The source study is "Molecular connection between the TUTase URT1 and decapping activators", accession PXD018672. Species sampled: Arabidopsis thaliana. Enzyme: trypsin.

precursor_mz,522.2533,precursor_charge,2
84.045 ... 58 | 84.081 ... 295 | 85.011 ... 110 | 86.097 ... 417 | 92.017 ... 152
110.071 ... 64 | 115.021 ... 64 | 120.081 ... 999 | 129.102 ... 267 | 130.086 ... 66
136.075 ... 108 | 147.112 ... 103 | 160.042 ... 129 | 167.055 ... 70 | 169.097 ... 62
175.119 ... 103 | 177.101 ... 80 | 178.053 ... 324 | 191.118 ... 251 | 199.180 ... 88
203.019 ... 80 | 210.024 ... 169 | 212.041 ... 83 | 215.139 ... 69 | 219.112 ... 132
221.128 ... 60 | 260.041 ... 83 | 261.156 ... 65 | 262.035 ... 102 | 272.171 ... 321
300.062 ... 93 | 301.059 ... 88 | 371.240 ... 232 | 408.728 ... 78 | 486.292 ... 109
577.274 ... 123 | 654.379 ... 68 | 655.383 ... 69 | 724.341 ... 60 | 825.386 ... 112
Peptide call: AFTFGC(cam)VNK, probability 99%
Formula: C47H70N12O13S; Theoretical neutral mass: 1042.4906 Da; Intensity explained: 41%; Backbone bonds with an ion: 5 of 8; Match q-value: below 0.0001; Order taken from the database: A1-F2, G5-V7
What each peak is: Imm-K-NH3 84.081; Imm-F 120.081; y1-H2O 129.102; y1-NH3 130.086; y1 147.112; a2 191.118; b2 219.112; y2 261.156; y5 577.274; y6 724.341; y7 825.386